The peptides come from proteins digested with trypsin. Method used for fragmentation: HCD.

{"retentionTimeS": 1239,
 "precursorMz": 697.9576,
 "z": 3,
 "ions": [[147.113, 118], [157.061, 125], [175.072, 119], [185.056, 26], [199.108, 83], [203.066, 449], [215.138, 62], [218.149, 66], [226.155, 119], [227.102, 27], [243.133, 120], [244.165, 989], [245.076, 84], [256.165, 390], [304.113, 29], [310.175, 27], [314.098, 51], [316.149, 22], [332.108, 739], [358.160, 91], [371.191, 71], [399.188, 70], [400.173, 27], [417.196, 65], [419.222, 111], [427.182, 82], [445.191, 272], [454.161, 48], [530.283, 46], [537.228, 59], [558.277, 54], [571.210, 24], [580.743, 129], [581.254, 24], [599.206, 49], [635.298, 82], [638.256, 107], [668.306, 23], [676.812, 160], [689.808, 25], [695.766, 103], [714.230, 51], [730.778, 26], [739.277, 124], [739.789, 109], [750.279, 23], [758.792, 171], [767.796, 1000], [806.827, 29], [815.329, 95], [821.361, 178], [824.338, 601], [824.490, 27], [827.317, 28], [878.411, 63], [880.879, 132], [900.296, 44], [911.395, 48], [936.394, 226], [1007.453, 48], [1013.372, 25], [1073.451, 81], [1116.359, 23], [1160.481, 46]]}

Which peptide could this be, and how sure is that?
- SDELLGSDDSHDGESESNAK (prob. 99%)

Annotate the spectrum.
y1 (147.113); a2 (175.072); b2-H2O (185.056); b2 (203.066); int. EL-CO (215.138); y2 (218.149); int. EL (243.133); int. DE (245.076); a3 (304.113); b3-H2O (314.098); b3 (332.108); int. DEL (358.160); a4 (417.196); y4 (419.222); b4-H2O (427.182); b4 (445.191); a5 (530.283); y10 2+ (537.228); b5 (558.277); y11 2+ (580.743); y6 (635.298); y12 2+ (638.256); y13 2+ (695.766); y14-NH3 2+ (730.778); y15-H2O 2+ (758.792); y15 2+ (767.796); y16-H2O 2+ (815.329); y8 (821.361); y16 2+ (824.338); y17 2+ (880.879); y9 (936.394); y10 (1073.451); y11 (1160.481)